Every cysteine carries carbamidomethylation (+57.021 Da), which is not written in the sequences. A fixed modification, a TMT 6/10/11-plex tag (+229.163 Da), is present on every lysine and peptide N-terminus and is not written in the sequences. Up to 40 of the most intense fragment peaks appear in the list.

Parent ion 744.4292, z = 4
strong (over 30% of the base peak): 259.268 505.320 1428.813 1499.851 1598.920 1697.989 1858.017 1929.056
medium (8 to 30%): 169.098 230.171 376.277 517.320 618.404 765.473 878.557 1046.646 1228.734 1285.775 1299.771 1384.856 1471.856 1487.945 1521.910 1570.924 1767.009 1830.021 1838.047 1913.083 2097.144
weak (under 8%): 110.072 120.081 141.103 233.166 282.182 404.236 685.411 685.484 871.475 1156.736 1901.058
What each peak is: 376.277: y1 | 505.320: y2 | 618.404: y3 | 765.473: y4 | 878.557: y5 | 1046.646: y7 | 404.236: b2 | 517.320: b3 | 685.411: b5 | 871.475: b7 | 1228.734: b8 | 1299.771: b9 | 1428.813: b10 | 1499.851: b11 | 1598.920: b12 | 1697.989: b13 | 1858.017: b14 | 1929.056: b15 | 2097.144: b17 | 1471.856: a11 | 1570.924: a12 | 1830.021: a14 | 1901.058: a15 | 141.103: internal PA-CO | 169.098: internal PA | 282.182: internal IPA | 120.081: imm(F) | 230.171: cleaved tag
Best candidate: SSIPAADKAEAVVCAPALFLEK
Match probability: 99%
Not ruled out: none
Elemental formula: C126[13C]12H227N28[15N]3O38S; Precursor mass error: +2.0 ppm; Cleavages seen: 17 of 21; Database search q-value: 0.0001; Taxon: Bacillus subtilis; Neutral mass: 2973.688 Da; Stretches of unproven order: S1-S2, P4-A5, A6-D7, P16-A17

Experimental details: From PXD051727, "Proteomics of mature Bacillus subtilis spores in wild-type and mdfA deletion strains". Sample from Bacillus subtilis PY79. Sample details: strain: PY79; material: mature spores; extract: high pH reversed-phase peptide fraction; fraction: 6. The protein sample was treated with trypsin for digestion. Instrument = Orbitrap Fusion.